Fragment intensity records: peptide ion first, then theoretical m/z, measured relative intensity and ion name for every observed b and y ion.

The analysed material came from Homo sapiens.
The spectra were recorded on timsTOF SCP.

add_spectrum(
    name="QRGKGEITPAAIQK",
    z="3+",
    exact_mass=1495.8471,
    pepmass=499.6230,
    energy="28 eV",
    peak_list=[(285.17, 70, "b2"), (314.19, 71, "y6^2"), (342.19, 30, "b3"), (385.22, 62, "b7^2"), (435.74, 81, "b8^2"), (459.29, 100, "y4"), (527.30, 62, "b5"), (530.33, 43, "y5"), (555.31, 88, "b11^2"), (627.38, 42, "y6"), (656.35, 50, "b6"), (728.43, 10, "y7"), (769.43, 37, "b7")]
)

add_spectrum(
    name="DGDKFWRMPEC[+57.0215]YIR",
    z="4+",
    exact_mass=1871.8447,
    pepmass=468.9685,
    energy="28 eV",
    peak_list=[(288.20, 100, "y2"), (416.18, 53, "b4"), (451.27, 97, "y3"), (453.22, 48, "b7^2"), (518.74, 78, "b8^2"), (562.77, 76, "y8^2"), (563.25, 37, "b5"), (611.30, 53, "y4"), (655.81, 32, "y9^2"), (1262.56, 66, "b10")]
)

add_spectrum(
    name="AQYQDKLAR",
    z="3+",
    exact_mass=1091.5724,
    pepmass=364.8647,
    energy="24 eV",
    peak_list=[(244.17, 9, "y4^2"), (246.16, 73, "y2"), (359.24, 33, "y3"), (365.71, 71, "y6^2"), (447.25, 61, "y7^2"), (487.34, 32, "y4"), (602.36, 100, "y5"), (730.42, 8, "y6")]
)

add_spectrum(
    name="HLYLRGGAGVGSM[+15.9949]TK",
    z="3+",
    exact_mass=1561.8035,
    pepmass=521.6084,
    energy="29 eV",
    peak_list=[(248.16, 35, "y2"), (251.15, 100, "b2"), (395.20, 48, "y3"), (399.22, 58, "b7^2"), (414.21, 31, "b3"), (434.74, 30, "b8^2"), (463.25, 78, "b9^2"), (512.79, 36, "b10^2"), (518.76, 60, "y11^2"), (527.30, 38, "b4"), (539.25, 42, "y5"), (541.30, 56, "b11^2"), (575.31, 44, "y12^2"), (584.81, 85, "b12^2"), (656.84, 81, "y13^2"), (658.33, 39, "b13^2"), (683.40, 6, "b5"), (708.86, 28, "b14^2"), (713.38, 72, "y14^2"), (740.42, 6, "b6"), (766.38, 18, "y8"), (868.48, 28, "b8"), (880.42, 36, "y10"), (925.50, 35, "b9"), (1081.59, 29, "b11")]
)

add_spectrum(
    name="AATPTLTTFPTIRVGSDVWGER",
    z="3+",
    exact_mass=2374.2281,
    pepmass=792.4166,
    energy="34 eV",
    peak_list=[(244.13, 29, "b3"), (361.18, 32, "y3"), (442.23, 27, "b5"), (547.26, 47, "y4"), (555.31, 39, "b6"), (646.33, 68, "y5"), (686.39, 23, "b13^2"), (687.86, 41, "y12^2"), (736.39, 49, "y13^2"), (757.41, 26, "b8"), (761.36, 33, "y6"), (809.92, 29, "y14^2"), (860.44, 100, "y15^2"), (865.46, 32, "b17^2"), (904.48, 6, "b9"), (905.41, 22, "y8"), (910.97, 59, "y16^2"), (967.51, 48, "y17^2"), (1004.48, 27, "y9"), (1018.03, 22, "y18^2"), (1066.56, 11, "y19^2"), (1117.08, 16, "y20^2")]
)

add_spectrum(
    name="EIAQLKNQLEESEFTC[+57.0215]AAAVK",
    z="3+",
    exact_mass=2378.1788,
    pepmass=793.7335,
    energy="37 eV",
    peak_list=[(243.13, 48, "b2"), (246.18, 79, "y2"), (314.17, 36, "b3"), (360.69, 78, "y7^2"), (388.26, 68, "y4"), (399.23, 35, "b7^2"), (434.22, 57, "y8^2"), (442.23, 50, "b4"), (459.29, 84, "y5"), (463.26, 35, "b8^2"), (555.31, 59, "b5"), (584.32, 74, "b10^2"), (619.32, 59, "y6"), (648.84, 63, "b11^2"), (683.41, 59, "b6"), (692.36, 60, "b12^2"), (720.37, 62, "y7"), (727.85, 100, "y13^2"), (791.87, 98, "y14^2"), (797.45, 41, "b7"), (830.41, 27, "b14^2"), (867.44, 41, "y8"), (880.94, 45, "b15^2"), (912.94, 48, "y16^2"), (925.51, 28, "b8"), (969.49, 46, "y17^2"), (996.48, 10, "y9"), (1033.51, 48, "y18^2"), (1038.59, 8, "b9"), (1069.03, 69, "y19^2"), (1083.51, 41, "y10")]
)

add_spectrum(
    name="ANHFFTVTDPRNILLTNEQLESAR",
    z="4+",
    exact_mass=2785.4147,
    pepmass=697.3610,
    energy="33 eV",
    peak_list=[(246.16, 27, "y2"), (288.16, 36, "y5^2"), (323.15, 48, "b3"), (333.19, 22, "y3"), (359.67, 48, "b6^2"), (459.73, 32, "b8^2"), (462.23, 34, "y4"), (470.21, 40, "b4"), (575.31, 100, "y5"), (617.28, 15, "b5"), (700.84, 10, "b12^2"), (703.37, 64, "y6"), (718.33, 13, "b6"), (757.38, 30, "b13^2"), (813.92, 37, "b14^2"), (817.40, 30, "b7"), (832.42, 40, "y7"), (870.47, 41, "b15^2"), (920.99, 35, "b16^2"), (946.46, 21, "y8"), (1033.47, 8, "b9")]
)

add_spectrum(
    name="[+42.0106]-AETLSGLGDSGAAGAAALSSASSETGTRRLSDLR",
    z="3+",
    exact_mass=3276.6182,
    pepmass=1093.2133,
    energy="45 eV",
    peak_list=[(288.20, 53, "y2"), (344.15, 98, "b3"), (457.23, 100, "b4"), (544.26, 91, "b5"), (714.37, 98, "b7"), (1411.21, 45, "y30^2"), (1467.75, 43, "y31^2")]
)